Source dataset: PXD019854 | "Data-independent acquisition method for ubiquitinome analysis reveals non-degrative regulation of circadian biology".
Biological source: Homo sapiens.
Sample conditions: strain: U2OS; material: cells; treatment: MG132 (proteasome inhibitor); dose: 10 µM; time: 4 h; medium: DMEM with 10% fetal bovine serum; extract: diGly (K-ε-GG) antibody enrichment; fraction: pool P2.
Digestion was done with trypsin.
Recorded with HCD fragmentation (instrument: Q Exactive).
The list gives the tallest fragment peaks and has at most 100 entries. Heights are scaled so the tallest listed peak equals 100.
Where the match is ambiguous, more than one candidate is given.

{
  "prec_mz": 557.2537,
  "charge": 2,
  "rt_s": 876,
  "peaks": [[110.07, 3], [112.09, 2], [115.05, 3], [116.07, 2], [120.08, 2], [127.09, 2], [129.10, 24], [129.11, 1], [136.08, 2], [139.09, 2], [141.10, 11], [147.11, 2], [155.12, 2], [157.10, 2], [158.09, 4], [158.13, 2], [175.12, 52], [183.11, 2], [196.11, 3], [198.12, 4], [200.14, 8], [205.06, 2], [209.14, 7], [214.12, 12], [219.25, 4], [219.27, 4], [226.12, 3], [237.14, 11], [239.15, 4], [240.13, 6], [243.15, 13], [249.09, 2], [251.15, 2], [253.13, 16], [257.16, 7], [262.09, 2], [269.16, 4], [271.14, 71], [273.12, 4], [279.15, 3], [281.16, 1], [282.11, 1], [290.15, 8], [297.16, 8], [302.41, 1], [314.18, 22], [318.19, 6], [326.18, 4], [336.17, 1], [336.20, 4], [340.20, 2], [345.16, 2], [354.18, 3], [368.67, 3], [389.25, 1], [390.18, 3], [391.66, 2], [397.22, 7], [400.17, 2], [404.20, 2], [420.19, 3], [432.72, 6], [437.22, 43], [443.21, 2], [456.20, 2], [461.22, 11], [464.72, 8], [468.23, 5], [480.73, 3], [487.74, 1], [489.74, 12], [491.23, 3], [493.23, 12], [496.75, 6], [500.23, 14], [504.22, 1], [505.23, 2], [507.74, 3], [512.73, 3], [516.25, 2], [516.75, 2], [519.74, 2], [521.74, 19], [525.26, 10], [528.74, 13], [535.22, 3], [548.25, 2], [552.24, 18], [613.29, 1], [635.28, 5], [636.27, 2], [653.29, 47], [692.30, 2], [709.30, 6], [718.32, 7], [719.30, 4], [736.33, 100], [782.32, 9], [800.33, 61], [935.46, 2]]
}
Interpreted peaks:
- 175.12: y1 +R
- 290.15: y2 +D
- 437.22: y3 +F
- 552.24: y4 +D
- 653.29: y5 +T
- 800.33: y6 +M[+15.9949]
- 521.74: y7(2+) +K[+114.0429]
- 314.18: b2 +AK[+114.0429]
- 461.22: b3 +M[+15.9949]
- 158.09: y1-NH3
- 273.12: y2-NH3
- 420.19: y3-NH3
- 535.22: y4-NH3
- 635.28: y5-H2O
- 736.33: y6-CH4SO
- 782.32: y6-H2O
- 391.66: y6-H2O(2+)
- 489.74: y7-CH4SO(2+)
- 512.73: y7-H2O(2+)
- 297.16: b2-NH3
- 397.22: b3-CH4SO
- 443.21: b3-H2O
- 525.26: precursor-CH4SO(2+)
- 548.25: precursor-H2O(2+)
- 491.23: int(K[+114.0429]M[+15.9949]T)
- 112.09: imm(R-NH3)
- 120.08: imm(F)
- 129.11: imm(R)
Matches: {"AK[+114.0429]M[+15.9949]TDFDR": "almost certain, 99%"}
Chemical formula: C45H72N14O17S
Calculated monoisotopic mass: 1112.4921 Da
Error: +0.7 ppm
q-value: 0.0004
Order taken from the database: none